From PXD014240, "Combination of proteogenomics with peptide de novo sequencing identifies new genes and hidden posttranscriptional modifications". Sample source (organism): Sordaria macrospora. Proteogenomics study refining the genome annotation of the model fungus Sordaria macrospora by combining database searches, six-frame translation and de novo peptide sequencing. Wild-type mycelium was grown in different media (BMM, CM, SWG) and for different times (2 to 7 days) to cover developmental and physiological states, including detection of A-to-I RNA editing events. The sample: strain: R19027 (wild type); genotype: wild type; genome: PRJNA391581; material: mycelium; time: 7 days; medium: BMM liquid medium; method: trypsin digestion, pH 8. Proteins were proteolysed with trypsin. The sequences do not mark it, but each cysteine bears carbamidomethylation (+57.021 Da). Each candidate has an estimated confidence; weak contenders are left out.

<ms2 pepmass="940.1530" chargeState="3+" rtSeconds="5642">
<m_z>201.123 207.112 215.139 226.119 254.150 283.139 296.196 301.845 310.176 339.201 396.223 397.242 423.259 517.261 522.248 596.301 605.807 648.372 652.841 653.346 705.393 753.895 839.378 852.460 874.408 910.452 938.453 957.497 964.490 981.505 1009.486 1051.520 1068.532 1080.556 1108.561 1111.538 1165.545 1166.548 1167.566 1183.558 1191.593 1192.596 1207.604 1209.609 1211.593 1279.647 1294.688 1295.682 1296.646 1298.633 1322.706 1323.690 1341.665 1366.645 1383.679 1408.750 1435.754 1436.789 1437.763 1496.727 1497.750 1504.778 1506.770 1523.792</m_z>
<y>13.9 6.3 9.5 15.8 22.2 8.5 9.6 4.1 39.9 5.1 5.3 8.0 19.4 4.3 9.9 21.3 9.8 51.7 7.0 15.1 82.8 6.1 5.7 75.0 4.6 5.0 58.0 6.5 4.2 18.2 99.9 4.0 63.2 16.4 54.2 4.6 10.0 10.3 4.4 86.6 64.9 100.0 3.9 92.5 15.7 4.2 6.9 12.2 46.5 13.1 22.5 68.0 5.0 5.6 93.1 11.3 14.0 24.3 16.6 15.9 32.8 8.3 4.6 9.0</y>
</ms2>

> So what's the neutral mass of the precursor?
The value is 2817.437 Da, the product of (m/z − 1.00728) and 3.

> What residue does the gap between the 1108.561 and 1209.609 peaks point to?
Peak-to-peak difference 101.048; matches threonine (T), residue mass 101.048.

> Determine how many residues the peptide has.
Number of residues: 25.

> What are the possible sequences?
AYMRPYGVAVTLISLDSEFGPQLYK
Probability correct: 0.99

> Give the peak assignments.
310.176 = y2 | 423.259 = y3 | 648.372 = y5 | 705.393 = y6 | 852.460 = y7 | 981.505 = y8 | 1068.532 = y9 | 1183.558 = y10 | 1296.646 = y11 | 1383.679 = y12 | 522.248 = b4 | 839.378 = b7 | 938.453 = b8 | 1009.486 = b9 | 1108.561 = b10 | 1209.609 = b11 | 1165.545 = y10-18 | 1366.645 = y12-17 | 1191.593 = b11-18 | 596.301 = b11-18^2 | 652.841 = b12-18^2 | 207.112 = a2 | 201.123 = VT internal | 215.139 = TL internal | 226.119 = PQ internal | 283.139 = GPQ internal | 339.201 = PQL internal | 396.223 = GPQL internal | 1166.548 = y10-18 M+1

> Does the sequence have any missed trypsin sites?
None present.